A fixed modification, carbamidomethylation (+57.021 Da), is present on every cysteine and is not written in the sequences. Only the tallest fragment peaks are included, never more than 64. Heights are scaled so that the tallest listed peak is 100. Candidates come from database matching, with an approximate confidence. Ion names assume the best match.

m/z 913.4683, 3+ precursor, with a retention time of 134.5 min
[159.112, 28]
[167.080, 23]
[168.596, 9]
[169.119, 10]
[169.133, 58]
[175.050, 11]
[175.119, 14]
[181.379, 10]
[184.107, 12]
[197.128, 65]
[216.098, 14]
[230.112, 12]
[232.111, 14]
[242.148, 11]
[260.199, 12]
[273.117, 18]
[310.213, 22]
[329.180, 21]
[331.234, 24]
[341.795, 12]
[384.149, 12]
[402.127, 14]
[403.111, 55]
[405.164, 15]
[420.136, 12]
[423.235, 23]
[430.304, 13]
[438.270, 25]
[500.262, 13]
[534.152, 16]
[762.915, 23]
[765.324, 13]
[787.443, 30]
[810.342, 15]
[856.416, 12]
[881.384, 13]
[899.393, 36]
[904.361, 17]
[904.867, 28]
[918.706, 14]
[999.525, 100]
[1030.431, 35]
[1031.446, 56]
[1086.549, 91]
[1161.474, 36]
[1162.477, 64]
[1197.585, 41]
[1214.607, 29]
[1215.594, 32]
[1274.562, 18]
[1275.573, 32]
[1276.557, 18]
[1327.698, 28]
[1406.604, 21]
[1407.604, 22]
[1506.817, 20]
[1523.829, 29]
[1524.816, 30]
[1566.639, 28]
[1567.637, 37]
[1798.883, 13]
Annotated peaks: 260.199: y2+ | 331.234: y3+ | 430.304: y4+ | 787.443: y7+ | 999.525: y9+ | 500.262: y9++ | 1086.549: y10+ | 1214.607: y11+ | 1327.698: y12+ | 1523.829: y14+ | 1031.446: b9+ | 1215.594: b11+ | 1524.816: b14+ | 1506.817: y14-NH3+ | 899.393: b8-NH3+ | 1197.585: b11-H2O+ | 159.112: a2+ | 310.213: int PVL | 329.180: int LQS | 384.149: int PDGN | 438.270: int PVLQ
Peptide call: SVDRLDETN(+0.98)LAPVLQSPDGNWVALK
Match confidence: very weak, 20%
Also possible: SVDR(+0.98)LDETNLAPVLQSPDGNWVALK - very weak, 20%
Neutral mass: 2737.383 Da

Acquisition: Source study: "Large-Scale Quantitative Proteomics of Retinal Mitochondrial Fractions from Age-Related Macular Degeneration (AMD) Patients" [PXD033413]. The material is from Homo sapiens. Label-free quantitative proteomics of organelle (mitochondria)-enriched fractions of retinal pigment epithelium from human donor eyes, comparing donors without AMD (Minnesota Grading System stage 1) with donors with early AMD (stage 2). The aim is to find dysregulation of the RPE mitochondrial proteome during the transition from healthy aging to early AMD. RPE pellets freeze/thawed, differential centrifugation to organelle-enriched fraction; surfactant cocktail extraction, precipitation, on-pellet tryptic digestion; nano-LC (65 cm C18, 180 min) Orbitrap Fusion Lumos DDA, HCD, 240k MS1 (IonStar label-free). Recorded for this sample: material: retinal pigment epithelium, organelle-enriched fraction; clinical group: early AMD (Minnesota Grading System stage 2). Cleavage enzyme: trypsin. Measurements were performed with Orbitrap Fusion Lumos as the instrument.